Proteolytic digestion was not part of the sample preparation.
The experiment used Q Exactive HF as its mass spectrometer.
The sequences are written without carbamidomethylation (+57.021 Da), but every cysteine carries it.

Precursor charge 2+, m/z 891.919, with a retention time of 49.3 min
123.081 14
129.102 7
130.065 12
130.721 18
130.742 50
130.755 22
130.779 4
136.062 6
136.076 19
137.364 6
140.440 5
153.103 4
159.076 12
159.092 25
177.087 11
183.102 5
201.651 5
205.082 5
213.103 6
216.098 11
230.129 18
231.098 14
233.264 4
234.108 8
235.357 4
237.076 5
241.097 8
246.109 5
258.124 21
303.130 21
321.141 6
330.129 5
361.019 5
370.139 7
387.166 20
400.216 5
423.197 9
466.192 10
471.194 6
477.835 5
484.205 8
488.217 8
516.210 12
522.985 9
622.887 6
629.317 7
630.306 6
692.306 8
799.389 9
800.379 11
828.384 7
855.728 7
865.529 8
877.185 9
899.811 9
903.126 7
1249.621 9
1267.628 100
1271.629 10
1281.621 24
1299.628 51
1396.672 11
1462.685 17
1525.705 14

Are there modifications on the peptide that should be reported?
Nope.

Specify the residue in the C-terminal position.
Glycine (G)

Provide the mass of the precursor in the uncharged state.
1781.823 Da; that is (m/z − 1.00728) times 2.

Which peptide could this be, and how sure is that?
WAEEPTNRTTLYSGTG
Estimated confidence: confident, 99%

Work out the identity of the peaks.
y2 at 177.087, y3 at 234.108, y4 at 321.141, y5 at 484.205, y8 at 799.389, y12 at 1267.628, y13 at 1396.672, y14 at 1525.705, b2 at 258.124, b3 at 387.166, b4 at 516.210, b11 at 1299.628, b12 at 1462.685, y2-H2O at 159.076, y3-H2O at 216.098, y4-H2O at 303.130, y5-H2O at 466.192, y12-H2O at 1249.621, b11-H2O at 1281.621, a2 at 230.129, a4 at 488.217, int SGT at 246.109, int AEE at 330.129, Y immonium at 136.076, W immonium at 159.092

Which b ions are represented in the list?
b2, b3, b4, b11 and b12.